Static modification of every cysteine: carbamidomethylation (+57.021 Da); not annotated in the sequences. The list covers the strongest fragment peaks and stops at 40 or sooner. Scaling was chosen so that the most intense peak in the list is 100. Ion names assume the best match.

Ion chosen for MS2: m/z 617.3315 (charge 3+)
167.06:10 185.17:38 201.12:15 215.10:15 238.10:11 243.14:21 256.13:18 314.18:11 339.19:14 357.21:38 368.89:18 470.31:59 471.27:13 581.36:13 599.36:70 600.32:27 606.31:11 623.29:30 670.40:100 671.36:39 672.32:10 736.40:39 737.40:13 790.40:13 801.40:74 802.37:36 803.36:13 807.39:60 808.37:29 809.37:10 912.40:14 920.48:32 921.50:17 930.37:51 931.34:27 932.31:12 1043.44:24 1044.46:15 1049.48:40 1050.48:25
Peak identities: 185.17 [y1 +R[Label:13C(6)15N(4)]]; 256.13 [y2 +A]; 357.21 [y3 +T]; 470.31 [y4 +L]; 599.36 [y5 +E]; 670.40 [y6 +A]; 801.40 [y7 +M]; 930.37 [y8 +E]; 1043.44 [y9 +L]; 238.10 [b2 +K[Label:13C(6)15N(2)]T]; 623.29 [b5 +QEQ]; 736.40 [b6 +L]; 368.89 [b6^2]; 807.39 [b7 +A]; 920.48 [b8 +L]; 1049.48 [b9 +E]; 167.06 [y1-H2O]; 339.19 [y3-H2O]; 581.36 [y5-H2O]; 912.40 [y8-H2O]; 606.31 [b5-NH3]; 790.40 [b7-NH3]; 471.27 [y4 iso1]; 600.32 [y5 iso1]; 671.36 [y6 iso1]; 737.40 [b6 iso1]; 802.37 [y7 iso1]; 808.37 [b7 iso1]; 921.50 [b8 iso1]; 931.34 [y8 iso1]; 1044.46 [y9 iso1]; 1050.48 [b9 iso1]
Peptide call: K[Label:13C(6)15N(2)]TQEQLALEMAELTAR[Label:13C(6)15N(4)] - 0.99
Modified residues: a heavy SILAC label on K1 and a heavy SILAC label on R16 | Calculated monoisotopic mass: 1848.9734 Da | Intensity explained: 90% | Bond coverage: 12 of 15 | Taxon: Homo sapiens | Observed mass: 1848.973 Da

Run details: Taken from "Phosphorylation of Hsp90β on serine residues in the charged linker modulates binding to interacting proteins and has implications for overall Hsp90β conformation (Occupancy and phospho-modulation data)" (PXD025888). The sample derives from Homo sapiens. Instrument of acquisition: Orbitrap Fusion. The fragment scans are low resolution (about ±0.5 m/z).